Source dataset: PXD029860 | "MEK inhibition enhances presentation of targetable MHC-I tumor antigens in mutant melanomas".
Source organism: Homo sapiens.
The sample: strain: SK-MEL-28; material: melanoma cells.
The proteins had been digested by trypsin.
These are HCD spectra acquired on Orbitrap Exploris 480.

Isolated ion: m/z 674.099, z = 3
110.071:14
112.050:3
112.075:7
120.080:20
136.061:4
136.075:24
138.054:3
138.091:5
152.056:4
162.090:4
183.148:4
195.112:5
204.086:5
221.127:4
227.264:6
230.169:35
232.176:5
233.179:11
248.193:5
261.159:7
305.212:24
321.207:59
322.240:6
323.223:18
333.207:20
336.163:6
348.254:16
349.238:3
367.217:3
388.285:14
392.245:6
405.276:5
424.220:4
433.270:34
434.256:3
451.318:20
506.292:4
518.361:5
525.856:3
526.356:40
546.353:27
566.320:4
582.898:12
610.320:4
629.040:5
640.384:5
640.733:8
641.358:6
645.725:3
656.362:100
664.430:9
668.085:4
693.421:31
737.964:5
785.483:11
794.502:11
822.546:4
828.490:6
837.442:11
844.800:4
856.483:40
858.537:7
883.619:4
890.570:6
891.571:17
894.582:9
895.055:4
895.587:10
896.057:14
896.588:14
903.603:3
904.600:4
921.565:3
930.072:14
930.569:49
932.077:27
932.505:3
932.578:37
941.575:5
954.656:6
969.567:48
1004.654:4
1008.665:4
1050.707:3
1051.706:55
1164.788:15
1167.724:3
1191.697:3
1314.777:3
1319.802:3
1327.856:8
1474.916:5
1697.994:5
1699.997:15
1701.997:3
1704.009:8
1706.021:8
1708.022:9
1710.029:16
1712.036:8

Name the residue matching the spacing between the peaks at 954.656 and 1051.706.
The match is proline (P): gap 97.050, residue mass 97.053.

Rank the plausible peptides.
1. [TMTpro]-QLFYLPAK[TMTpro]K[TMTpro] (99%)

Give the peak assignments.
y1 = 451.318; y2 = 883.619; y3 = 954.656; y4 = 1051.706; y4^2 = 526.356; y5 = 1164.788; y5^2 = 582.898; y6 = 1327.856; y6^2 = 664.430; y7 = 1474.916; y7^2 = 737.964; y8^2 = 794.502; b1 = 433.270; b2 = 546.353; b3 = 693.421; b4 = 856.483; b5 = 969.567; b8^2 = 785.483; a1 = 405.276; a2 = 518.361; a4 = 828.490; a5 = 941.575; parent-H2O^3 = 668.085; internal LFY = 424.220; Imm-F = 120.080; Imm-Y = 136.075; tag ion = 305.212